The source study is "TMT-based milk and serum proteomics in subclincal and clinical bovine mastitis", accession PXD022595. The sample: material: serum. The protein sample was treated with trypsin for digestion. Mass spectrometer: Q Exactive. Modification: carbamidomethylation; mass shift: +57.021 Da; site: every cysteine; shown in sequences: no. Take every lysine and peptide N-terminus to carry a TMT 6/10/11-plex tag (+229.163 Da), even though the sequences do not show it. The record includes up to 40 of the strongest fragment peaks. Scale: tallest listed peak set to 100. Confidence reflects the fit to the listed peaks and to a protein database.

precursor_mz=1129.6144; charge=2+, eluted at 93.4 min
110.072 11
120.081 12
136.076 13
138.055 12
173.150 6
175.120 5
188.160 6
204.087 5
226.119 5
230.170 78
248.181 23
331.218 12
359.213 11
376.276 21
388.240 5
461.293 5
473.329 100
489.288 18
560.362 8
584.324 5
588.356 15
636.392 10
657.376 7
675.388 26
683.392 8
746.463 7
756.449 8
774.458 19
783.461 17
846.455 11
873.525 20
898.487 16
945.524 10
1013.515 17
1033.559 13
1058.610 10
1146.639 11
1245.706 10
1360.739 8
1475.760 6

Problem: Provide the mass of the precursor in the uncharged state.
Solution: 2257.214 Da = 2 × (m/z − 1.00728).

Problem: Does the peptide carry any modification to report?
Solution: Yes. The peptide carries the following: deamidation on N11.

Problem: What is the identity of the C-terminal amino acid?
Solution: Residue: lysine (K).

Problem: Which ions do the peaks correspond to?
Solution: 473.33 y2; 230.17 intact tag; 675.39 b5; 376.28 y1; 873.53 b7; 774.46 b6; 489.29 b3; 783.46 y4; 1013.52 y6; 898.49 y5; 588.36 b4; 136.08 imm. Y; 1033.56 b8; 331.22 b1; 120.08 imm. F; 1146.64 b9; 1245.71 b10; 636.39 y3; 756.45 b6-H2O; 1360.74 b11; 560.36 a4; 746.46 a6; 657.38 b5-H2O; 1475.76 b12; 388.24 b2; 461.29 a3

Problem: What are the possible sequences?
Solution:
- TGTVSVVCLVN[+0.9840]DFYPK - 99%

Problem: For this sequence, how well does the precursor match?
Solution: The expected m/z is 1129.6108, making the error +3.2 ppm.

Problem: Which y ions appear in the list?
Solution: y1, y2, y3, y4, y5 and y6.

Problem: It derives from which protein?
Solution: IGK protein (IGK, Q05B55), residues 152 to 167; it is shared, with other genes numbering 1.

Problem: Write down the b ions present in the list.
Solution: b1, b2, b3, b4, b5, b6, b7, b8, b9, b10, b11 and b12.